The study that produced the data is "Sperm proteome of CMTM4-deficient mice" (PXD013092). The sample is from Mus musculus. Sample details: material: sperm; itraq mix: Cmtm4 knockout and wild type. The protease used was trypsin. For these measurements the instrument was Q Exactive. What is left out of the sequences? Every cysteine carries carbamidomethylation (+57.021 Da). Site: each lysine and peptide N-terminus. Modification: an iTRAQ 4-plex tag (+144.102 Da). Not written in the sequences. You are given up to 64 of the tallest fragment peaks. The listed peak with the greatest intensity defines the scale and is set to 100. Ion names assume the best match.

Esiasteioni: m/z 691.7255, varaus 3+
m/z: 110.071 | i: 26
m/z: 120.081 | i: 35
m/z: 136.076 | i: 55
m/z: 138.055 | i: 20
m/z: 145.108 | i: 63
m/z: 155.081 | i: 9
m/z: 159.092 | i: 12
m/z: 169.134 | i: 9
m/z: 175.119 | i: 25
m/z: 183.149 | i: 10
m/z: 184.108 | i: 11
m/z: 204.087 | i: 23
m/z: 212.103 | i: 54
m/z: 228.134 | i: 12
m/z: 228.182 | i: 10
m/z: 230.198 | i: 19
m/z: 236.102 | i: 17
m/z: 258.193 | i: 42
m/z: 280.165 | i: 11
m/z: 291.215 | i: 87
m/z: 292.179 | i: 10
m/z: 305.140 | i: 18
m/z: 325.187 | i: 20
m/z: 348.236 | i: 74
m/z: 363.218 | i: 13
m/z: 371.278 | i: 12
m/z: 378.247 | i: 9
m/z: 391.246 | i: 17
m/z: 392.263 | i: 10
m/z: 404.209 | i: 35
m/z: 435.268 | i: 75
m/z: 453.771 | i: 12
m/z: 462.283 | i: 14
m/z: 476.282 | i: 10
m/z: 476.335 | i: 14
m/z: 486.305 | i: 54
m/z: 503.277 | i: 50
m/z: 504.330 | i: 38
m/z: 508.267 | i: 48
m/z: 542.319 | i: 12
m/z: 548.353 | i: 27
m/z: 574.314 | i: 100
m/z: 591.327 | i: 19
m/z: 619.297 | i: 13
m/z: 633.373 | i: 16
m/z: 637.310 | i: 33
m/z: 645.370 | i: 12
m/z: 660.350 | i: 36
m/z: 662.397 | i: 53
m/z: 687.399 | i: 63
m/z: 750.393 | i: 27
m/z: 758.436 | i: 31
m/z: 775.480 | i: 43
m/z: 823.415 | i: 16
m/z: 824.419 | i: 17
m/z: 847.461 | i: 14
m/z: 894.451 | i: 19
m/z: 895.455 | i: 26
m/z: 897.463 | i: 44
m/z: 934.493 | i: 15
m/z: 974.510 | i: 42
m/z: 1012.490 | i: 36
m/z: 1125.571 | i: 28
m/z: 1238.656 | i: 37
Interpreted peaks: 145.108 -> tag ion, 291.215 -> y1, 305.140 -> b1, 325.187 -> int(PNI), 348.236 -> y2, 404.209 -> b2, 435.268 -> y3, 503.277 -> b3, 548.353 -> y4, 574.314 -> b4, 645.370 -> y5-NH3, 662.397 -> y5, 687.399 -> b5, 758.436 -> b6, 775.480 -> y6, 974.510 -> b8
Peptide: CVVALATDPNILNLSGK
P(correct): 0.99
Formula: C85[13C]6H157N23[15N]2O27S
Error: +0.2 ppm
Explained intensity: 43%
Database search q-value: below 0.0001
Protein: Dehydrogenase/reductase SDR family member 1 (Dhrs1, Q99L04)
Protein positions: 235-251
Taxon: Mus musculus
Neutral mass: 2072.155 Da
Residues whose order the peaks leave open: T7-D8, P9-I11